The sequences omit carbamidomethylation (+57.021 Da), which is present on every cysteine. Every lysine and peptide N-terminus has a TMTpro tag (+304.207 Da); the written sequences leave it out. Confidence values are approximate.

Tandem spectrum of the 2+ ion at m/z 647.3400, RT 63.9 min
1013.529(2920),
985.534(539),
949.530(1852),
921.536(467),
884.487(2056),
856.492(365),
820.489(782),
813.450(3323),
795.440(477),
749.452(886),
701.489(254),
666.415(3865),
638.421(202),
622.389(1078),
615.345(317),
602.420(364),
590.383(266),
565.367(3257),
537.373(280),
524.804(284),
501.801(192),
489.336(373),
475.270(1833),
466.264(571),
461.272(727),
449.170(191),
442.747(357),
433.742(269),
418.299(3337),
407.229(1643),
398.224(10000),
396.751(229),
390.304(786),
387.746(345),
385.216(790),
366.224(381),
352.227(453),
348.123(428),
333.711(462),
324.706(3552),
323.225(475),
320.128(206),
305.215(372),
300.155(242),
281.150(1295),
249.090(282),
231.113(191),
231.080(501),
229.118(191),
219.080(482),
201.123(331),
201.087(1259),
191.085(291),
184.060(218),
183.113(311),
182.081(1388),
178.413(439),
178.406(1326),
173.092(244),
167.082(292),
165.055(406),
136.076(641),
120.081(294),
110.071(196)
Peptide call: IFTM[+15.9949]AEVY
Posterior probability: 99%
Modified residues: oxidation on M4
Elemental formula: C54[13C]7H93N9[15N]2O17S
Precursor mass error: +0.6 ppm
Bond coverage: 7 of 7
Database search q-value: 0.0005
Taxon: Homo sapiens
Neutral mass: 1292.665 Da
Termini: one end was not made by the enzyme
Residues whose order the peaks leave open: none
Identified fragments: imm(F) 120.081; imm(Y) 136.076; y1 182.081; y2 281.150; int(AEV) 300.155; tag ion 305.215; int(TM[+15.9949]A) 320.128; int(M[+15.9949]AE) 348.123; a1 390.304; b1 418.299; int(TM[+15.9949]AE) 449.170; a2 537.373; b2 565.367; prec-CH4SO 2+ 615.345; a3 638.421; b3 666.415; b4-CH4SO 749.452; b4-H2O 795.440; b4 813.450; b5-CH4SO 820.489; a5 856.492; b5 884.487; b6-CH4SO 949.530; a6 985.534; b6 1013.529

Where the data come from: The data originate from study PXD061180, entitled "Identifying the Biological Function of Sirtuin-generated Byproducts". Sample: Homo sapiens. Recorded for this sample: strain: HCT116; material: cell lysate; extract: soluble fraction after 48-58 °C heat gradient; multiplexed treatments: water control, O-acetyl-ADP-ribose, ADP-ribose, nicotinamide, NAD, AMP (1 mM each). The sample was digested using trypsin. Instrument and fragmentation method: Orbitrap Fusion Lumos, HCD.